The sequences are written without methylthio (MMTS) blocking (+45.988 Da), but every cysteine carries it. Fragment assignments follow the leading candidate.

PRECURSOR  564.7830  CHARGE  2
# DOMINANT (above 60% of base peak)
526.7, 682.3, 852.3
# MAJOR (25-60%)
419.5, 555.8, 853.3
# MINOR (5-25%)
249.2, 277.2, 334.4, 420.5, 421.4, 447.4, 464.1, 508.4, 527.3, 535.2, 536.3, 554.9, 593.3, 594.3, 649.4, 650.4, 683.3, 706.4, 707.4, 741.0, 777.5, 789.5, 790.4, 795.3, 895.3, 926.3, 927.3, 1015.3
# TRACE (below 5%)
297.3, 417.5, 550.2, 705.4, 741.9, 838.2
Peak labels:
a2: 249.2
b2: 277.2
b4: 447.4
y4: 464.1
y9++: 508.4
y5: 535.2
prec-H2O++: 555.8
y6: 682.3
y6 iso1: 683.3
y7-H2O: 777.5
y7: 795.3
y8: 852.3
y8 iso1: 853.3
b8: 895.3
y9: 1015.3
Call: LYGIFADDSK [99%]
Formula: C52H77N11O17
Error: +1.4 ppm
Explained intensity: 54%
Bond coverage: 7 of 9
Organism: Bemisia tabaci

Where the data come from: In terms of species, the sample is from Bemisia tabaci. Experimental condition: material: whole adult insects; medium: cotton seedlings. Enzymatic digestion was performed using trypsin. Tandem mass spectra were obtained on LTQ Orbitrap Velos. Fragments were measured at unit resolution, so match them within 0.5 m/z.